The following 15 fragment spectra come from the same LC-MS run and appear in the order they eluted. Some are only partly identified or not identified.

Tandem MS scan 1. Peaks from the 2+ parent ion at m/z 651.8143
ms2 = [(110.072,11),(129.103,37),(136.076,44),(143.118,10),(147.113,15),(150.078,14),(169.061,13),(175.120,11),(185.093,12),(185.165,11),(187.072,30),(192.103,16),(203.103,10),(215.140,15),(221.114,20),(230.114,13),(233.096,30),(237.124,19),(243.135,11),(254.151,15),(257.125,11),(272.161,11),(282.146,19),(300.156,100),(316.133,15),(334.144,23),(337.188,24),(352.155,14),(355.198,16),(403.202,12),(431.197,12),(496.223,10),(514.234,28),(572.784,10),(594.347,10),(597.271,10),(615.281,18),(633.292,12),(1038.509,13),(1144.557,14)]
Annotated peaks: 147.113 -> y1, 1038.509 -> y9, 352.155 -> b3, 129.103 -> y1-H2O, 334.144 -> b3-H2O, 237.124 -> a2, 136.076 -> immonium Y
Top hit: YTSAQQ[Deamidated]AEYLK
ID confidence: 25%
Runners-up: YTSAQ[Deamidated]QAEYLK - 20%; anything else - 55%
Positional isomers that this scan does not fully resolve.
Precursor neutral mass: 1301.614 Da

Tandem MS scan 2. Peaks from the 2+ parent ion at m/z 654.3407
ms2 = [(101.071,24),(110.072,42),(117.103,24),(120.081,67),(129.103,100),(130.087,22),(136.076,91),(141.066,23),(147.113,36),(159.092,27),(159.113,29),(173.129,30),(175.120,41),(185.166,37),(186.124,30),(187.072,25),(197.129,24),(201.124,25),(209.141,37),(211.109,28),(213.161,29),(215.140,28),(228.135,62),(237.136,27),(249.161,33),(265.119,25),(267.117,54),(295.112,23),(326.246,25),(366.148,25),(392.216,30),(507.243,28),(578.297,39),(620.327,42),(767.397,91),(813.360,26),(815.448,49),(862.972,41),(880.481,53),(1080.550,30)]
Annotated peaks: 578.297 -> y6, 1080.550 -> y11, 228.135 -> b2, 211.109 -> b2-NH3, 101.071 -> immonium Q, 120.081 -> immonium F, 136.076 -> immonium Y
Top hit: VQFNGAIGPYKGG
ID confidence: 60%
Runners-up: anything else - 40%
Precursor neutral mass: 1306.667 Da

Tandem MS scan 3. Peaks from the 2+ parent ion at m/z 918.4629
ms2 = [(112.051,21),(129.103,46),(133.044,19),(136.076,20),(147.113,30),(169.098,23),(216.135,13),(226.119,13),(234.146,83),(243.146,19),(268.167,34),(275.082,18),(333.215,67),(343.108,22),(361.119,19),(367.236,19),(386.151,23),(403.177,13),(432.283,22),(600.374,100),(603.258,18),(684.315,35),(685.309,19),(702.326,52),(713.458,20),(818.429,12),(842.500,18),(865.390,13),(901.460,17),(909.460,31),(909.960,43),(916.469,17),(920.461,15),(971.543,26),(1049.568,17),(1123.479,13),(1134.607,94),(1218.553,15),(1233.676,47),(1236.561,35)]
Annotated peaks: -
Top hit: unassigned
Precursor neutral mass: 1834.911 Da

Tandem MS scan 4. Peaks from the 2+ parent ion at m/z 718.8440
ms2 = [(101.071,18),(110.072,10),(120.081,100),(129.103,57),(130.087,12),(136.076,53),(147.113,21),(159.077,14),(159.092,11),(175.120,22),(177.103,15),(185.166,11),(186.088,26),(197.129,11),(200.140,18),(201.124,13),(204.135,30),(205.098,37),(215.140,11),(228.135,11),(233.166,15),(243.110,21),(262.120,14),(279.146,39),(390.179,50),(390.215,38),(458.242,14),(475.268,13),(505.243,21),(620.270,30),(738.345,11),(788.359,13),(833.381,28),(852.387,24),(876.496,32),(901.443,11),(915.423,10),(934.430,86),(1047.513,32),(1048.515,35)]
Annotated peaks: 175.120 -> y1, 788.359 -> y6, 901.443 -> y7, 1048.515 -> y8, 159.077 -> b2, 120.081 -> immonium F, 136.076 -> immonium Y
Top hit: TGASAFLYDATYR selected as M+1
ID confidence: 60%
Runners-up: anything else - 40%
Precursor neutral mass: 1435.673 Da (M+1 peak)

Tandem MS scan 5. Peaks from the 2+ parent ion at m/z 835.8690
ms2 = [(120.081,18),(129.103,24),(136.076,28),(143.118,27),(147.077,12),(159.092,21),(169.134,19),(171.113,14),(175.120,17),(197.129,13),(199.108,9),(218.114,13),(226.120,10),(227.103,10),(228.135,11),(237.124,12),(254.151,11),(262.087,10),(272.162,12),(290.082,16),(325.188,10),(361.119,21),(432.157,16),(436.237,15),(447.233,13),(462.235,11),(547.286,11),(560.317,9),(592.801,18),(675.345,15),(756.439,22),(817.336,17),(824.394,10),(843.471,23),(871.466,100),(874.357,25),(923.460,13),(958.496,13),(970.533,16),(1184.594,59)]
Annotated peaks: 817.336 -> y8, 874.357 -> y9, 171.113 -> b2, 272.162 -> b3, 254.151 -> b3-H2O, 143.118 -> a2, 120.081 -> immonium F, 136.076 -> immonium Y
Top hit: GITYTNFGPGMSMGHT
ID confidence: 85%
Runners-up: anything else - 15%
Chemical formula: C72H107N19O23S2; Calculated monoisotopic mass: 1669.7229 Da; Precursor neutral mass: 1669.723 Da

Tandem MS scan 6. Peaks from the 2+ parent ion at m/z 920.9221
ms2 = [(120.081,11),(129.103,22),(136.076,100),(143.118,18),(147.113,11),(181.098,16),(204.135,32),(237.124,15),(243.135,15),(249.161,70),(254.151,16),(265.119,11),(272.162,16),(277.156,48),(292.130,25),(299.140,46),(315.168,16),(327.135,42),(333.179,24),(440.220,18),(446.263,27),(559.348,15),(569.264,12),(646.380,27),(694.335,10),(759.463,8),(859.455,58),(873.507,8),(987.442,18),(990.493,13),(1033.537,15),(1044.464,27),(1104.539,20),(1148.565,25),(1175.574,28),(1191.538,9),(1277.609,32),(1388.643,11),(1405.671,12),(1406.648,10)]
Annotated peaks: 987.442 -> y10, 1044.464 -> y11, 1191.538 -> y12, 272.162 -> b3, 254.151 -> b3-H2O, 143.118 -> a2, 120.081 -> immonium F, 136.076 -> immonium Y
Top hit: GITYTNFGPGMSMGHTVA
ID confidence: 60%
Runners-up: anything else - 40%
Precursor neutral mass: 1839.830 Da

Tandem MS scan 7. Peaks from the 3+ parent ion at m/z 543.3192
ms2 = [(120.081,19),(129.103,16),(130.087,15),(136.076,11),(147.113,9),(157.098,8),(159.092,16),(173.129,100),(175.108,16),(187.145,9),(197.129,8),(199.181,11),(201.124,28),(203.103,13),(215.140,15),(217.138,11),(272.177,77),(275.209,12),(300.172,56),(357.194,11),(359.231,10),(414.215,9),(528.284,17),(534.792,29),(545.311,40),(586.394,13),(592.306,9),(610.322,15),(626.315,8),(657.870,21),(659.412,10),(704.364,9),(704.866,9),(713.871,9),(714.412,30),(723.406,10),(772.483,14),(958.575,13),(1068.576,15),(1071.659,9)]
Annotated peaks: 147.113 -> y1, 275.209 -> y2, 586.394 -> y5, 958.575 -> y8, 1071.659 -> y9, 714.412 -> y13²⁺, 201.124 -> b2, 129.103 -> y1-H2O, 130.087 -> y1-NH3, 173.129 -> a2, 159.092 -> immonium W
Top hit: LSDAAVISVWPTIKK
ID confidence: 99%
Chemical formula: C76H126N18O21; Calculated monoisotopic mass: 1626.9345 Da; Precursor neutral mass: 1626.936 Da

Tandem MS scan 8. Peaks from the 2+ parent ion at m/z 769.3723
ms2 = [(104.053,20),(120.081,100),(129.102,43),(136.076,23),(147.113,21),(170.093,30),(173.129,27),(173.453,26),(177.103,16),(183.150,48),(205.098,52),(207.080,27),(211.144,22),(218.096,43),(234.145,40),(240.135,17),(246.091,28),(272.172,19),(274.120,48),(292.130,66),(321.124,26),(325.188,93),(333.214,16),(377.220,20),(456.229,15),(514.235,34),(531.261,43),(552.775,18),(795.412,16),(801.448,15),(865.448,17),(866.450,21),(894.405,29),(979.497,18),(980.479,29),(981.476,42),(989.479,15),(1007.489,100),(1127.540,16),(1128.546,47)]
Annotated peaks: 207.080 -> y2, 321.124 -> y3, 531.261 -> y5, 894.405 -> b8, 1007.489 -> b9, 552.775 -> b10²⁺, 514.235 -> y5-NH3, 989.479 -> b9-H2O, 979.497 -> a9, 325.188 -> internal PIN, 456.229 -> internal PINM, 104.053 -> immonium M, 120.081 -> immonium F
Top hit: KMFEATEGLPINMG
ID confidence: 90%
Chemical formula: C67H108N16O21S2; Calculated monoisotopic mass: 1536.7316 Da; Precursor neutral mass: 1536.730 Da

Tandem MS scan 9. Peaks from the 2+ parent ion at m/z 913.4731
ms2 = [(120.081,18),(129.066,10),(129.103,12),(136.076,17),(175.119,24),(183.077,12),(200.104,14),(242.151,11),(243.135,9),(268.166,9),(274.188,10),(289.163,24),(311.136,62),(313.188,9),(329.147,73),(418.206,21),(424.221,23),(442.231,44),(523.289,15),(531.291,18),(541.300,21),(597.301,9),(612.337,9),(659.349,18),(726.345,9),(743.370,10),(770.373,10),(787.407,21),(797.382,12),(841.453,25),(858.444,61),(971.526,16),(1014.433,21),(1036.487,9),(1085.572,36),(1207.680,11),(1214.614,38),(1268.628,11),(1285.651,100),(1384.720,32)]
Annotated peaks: -
Top hit: no peptide assigned
Precursor neutral mass: 1824.932 Da

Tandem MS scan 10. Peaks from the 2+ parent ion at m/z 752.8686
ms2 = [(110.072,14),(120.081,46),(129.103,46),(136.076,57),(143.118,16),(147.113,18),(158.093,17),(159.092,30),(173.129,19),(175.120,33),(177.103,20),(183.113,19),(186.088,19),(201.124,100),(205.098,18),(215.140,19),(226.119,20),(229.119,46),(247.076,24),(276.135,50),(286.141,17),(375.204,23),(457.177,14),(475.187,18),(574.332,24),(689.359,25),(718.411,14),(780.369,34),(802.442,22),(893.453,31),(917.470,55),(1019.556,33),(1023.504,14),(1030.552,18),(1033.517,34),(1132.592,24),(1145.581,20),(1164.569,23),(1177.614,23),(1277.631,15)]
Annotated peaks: -
Top hit: none found
Precursor neutral mass: 1503.723 Da

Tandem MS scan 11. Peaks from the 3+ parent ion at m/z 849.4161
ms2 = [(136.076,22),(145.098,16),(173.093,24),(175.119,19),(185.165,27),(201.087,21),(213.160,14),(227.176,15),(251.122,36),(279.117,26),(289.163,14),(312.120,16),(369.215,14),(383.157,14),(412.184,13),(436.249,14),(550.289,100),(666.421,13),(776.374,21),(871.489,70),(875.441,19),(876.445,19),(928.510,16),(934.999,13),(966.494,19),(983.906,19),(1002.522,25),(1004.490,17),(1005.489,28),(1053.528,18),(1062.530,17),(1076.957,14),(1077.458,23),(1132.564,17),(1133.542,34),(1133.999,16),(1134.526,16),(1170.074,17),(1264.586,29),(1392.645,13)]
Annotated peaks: -
Top hit: unknown
Precursor neutral mass: 2545.226 Da

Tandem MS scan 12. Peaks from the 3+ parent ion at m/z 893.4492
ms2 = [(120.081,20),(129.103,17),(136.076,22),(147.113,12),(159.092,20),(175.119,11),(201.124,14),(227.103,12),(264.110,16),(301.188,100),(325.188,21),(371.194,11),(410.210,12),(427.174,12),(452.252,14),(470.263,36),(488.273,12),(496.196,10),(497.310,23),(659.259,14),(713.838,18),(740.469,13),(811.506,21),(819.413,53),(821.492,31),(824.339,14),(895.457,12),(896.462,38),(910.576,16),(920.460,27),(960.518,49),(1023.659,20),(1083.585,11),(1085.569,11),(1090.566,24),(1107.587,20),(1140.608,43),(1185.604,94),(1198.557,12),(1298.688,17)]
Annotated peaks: 147.113 -> y1, 129.103 -> b2²⁺, 1085.569 -> b8, 1298.688 -> b10, 120.081 -> immonium F, 136.076 -> immonium Y
Top hit: KKYEIM[Oxidation]YIVNANVDDAAFDALEK selected as M+2
ID confidence: 30%
Runners-up: anything else - 70%
Precursor neutral mass: 2677.326 Da (M+2 peak)

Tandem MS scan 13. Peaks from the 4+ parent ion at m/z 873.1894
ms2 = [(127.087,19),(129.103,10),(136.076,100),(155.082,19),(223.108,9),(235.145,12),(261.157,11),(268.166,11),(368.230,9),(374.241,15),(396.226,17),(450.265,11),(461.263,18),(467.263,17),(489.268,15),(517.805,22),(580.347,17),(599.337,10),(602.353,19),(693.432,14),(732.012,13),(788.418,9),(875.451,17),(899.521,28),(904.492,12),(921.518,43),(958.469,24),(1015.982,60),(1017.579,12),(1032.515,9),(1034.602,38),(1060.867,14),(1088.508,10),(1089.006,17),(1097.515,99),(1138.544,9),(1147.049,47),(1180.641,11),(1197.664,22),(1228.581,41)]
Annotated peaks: 261.157 -> y2, 374.241 -> y3, 489.268 -> y4, 602.353 -> y5, 899.521 -> y8, 450.265 -> y8²⁺, 958.469 -> y18²⁺, 1015.982 -> y19²⁺, 1097.515 -> y20²⁺, 732.012 -> y20³⁺, 1147.049 -> y21²⁺, 1228.581 -> y22²⁺, 155.082 -> b2, 268.166 -> b3, 396.226 -> b5, 467.263 -> b6, 580.347 -> b7, 693.432 -> b8, 921.518 -> b10, 1034.602 -> b11, 1197.664 -> b12, 129.103 -> y1-H2O, 1088.508 -> y20-H2O²⁺, 1089.006 -> y20-NH3²⁺, 1138.544 -> y21-NH3²⁺, 904.492 -> b10-NH3, 1017.579 -> b11-NH3, 1180.641 -> b12-NH3, 127.087 -> a2, 368.230 -> a5, 136.076 -> immonium Y
Top hit: GPLGAALLNNLYVYN[Deamidated]GAEHGHEANNPTVIDINK
ID confidence: 90%
Chemical formula: C154H237N43O50; Calculated monoisotopic mass: 3488.7324 Da; Precursor neutral mass: 3488.728 Da

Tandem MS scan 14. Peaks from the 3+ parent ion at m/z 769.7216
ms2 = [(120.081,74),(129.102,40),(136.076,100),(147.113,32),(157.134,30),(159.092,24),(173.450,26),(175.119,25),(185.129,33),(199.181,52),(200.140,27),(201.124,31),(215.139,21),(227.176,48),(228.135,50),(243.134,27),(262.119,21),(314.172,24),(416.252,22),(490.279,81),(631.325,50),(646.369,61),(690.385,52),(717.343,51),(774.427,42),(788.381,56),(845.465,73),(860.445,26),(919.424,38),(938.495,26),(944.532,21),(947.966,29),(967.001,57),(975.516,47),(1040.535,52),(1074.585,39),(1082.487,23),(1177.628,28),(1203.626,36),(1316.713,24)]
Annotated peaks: 175.119 -> y1, 490.279 -> y4, 646.369 -> y6, 774.427 -> y7, 845.465 -> y8, 944.532 -> y9, 947.966 -> y17²⁺, 185.129 -> b2, 314.172 -> b3, 157.134 -> a2, 120.081 -> immonium F
Top hit: LAEVANNIIDQC[Carbamidomethyl]VAQGVPFAR and a sodium ion in place of a proton (+21.982 Da), position not fixed by the fragments
ID confidence: 40%
Runners-up: anything else - 60%
Precursor neutral mass: 2306.143 Da

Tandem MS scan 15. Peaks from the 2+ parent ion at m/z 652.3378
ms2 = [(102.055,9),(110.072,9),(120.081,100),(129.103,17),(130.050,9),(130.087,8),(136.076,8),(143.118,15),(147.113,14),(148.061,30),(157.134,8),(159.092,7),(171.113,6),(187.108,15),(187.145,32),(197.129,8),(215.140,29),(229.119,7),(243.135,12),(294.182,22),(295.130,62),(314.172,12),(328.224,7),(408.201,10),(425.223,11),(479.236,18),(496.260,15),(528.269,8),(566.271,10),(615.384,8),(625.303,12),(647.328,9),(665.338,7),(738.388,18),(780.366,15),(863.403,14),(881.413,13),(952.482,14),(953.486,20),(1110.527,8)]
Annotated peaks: 148.061 -> y1, 295.130 -> y2, 215.140 -> b2, 328.224 -> b3, 130.050 -> y1-H2O, 197.129 -> b2-H2O, 187.145 -> a2, 102.055 -> immonium E, 120.081 -> immonium F, 159.092 -> immonium W
Top hit: TILWNGPAGVFE
ID confidence: 70%
Runners-up: anything else - 30%
Precursor neutral mass: 1302.661 Da

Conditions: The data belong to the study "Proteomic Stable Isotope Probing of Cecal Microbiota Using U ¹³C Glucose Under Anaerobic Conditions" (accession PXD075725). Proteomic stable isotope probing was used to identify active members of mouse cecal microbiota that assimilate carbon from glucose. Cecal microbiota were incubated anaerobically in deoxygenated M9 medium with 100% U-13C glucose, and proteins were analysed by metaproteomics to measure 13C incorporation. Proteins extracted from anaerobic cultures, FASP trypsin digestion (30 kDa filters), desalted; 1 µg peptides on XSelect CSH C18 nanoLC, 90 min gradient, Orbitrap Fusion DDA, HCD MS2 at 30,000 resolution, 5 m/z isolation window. The protein sample was treated with trypsin for digestion. Note that the data were acquired on Orbitrap Fusion Lumos with HCD fragmentation.